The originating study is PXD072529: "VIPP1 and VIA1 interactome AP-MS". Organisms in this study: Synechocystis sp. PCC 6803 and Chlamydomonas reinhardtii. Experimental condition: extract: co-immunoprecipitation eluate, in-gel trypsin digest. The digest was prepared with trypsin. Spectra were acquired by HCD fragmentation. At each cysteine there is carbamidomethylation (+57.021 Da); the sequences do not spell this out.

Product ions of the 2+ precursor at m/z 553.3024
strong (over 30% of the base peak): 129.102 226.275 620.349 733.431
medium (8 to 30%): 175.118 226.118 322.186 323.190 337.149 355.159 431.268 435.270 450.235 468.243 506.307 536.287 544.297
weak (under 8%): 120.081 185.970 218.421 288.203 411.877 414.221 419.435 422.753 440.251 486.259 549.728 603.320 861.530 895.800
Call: EDKINAFIR (99%)
Modifications: none
Calculated mass: 1104.5928 Da
Error: -2.3 ppm
Explained intensity: 52%
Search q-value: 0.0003
From protein: 60S ribosomal protein L7 (CHLRE_12g537800v5, A0A2K3D598)
Protein positions: 228-236
Measured neutral mass: 1104.590 Da
Order not shown by the fragments: E1-D2
Explained peaks: {"175.12": "y1", "288.20": "y2", "435.27": "y3", "506.31": "y4", "620.35": "y5", "733.43": "y6", "861.53": "y7", "431.27": "y7 2+", "486.26": "b4", "603.32": "y5-NH3", "422.75": "y7-NH3 2+", "355.16": "b3-H2O", "468.24": "b4-H2O", "544.30": "precursor-H2O 2+", "120.08": "imm F"}